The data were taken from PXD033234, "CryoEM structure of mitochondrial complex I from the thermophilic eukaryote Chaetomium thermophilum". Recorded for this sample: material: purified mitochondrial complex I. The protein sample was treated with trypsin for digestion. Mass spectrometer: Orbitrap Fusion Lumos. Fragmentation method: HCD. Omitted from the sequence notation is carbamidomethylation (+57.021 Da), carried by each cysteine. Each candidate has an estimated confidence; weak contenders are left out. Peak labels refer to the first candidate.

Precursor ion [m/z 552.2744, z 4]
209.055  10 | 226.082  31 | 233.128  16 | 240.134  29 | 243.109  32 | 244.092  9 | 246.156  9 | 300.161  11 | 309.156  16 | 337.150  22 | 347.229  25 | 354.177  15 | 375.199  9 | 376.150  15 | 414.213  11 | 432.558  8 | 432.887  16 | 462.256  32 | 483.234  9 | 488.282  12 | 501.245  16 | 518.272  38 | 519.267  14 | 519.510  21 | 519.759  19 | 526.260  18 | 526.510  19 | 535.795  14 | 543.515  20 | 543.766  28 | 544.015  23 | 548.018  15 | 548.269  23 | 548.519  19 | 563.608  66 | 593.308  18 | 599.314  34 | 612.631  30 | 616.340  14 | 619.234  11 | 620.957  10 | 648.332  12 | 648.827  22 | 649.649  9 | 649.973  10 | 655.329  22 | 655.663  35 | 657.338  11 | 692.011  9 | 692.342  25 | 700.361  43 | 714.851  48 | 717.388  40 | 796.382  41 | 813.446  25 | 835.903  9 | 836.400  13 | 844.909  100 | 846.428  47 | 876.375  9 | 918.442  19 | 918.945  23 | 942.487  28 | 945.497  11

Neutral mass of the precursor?
Neutral mass: 2205.068 Da; formula: (m/z − 1.00728) × 4.

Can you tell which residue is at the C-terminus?
Lysine [K].

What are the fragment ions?
226.082: b2-NH3, 243.109: b2, 244.092: internal DQ, 300.161: y5++, 347.229: y3, 354.177: b3-NH3, 376.150: internal PYD, 462.256: y4, 501.245: b4-NH3, 518.272: b4, 535.795: y9++, 548.018: parent-NH3++++, 548.269: parent-NH3++++ isotope, 548.519: parent-NH3++++ 2nd isotope, 563.608: y14+++, 593.308: y10++, 599.314: y5, 612.631: y15+++, 619.234: internal PYDQD, 648.332: y11-H2O++, 648.827: y11-NH3++, 655.329: y16+++, 655.663: y16+++ isotope, 657.338: y11++, 700.361: y6, 714.851: y12++, 796.382: y13++, 813.446: y7, 835.903: y14-H2O++, 836.400: y14-NH3++, 844.909: y14++, 918.442: y15++, 918.945: y15++ isotope, 942.487: y8

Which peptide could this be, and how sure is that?
1. NQKFPYDQDKEITHDSIK (99%)

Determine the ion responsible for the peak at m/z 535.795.
At m/z 535.795: y9++, corresponding to the last 9 residues (KEITHDSIK), charge 2+.

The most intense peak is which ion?
The ion y14++ accounts for m/z 844.909: the last 14 residues (PYDQDKEITHDSIK), charge 2+.

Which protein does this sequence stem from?
Protein disulfide-isomerase (CTHT_0067360, G0SGS2, Chaetomium thermophilum), residues 312 to 329.

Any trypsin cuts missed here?
2 altogether: after K3 and K10.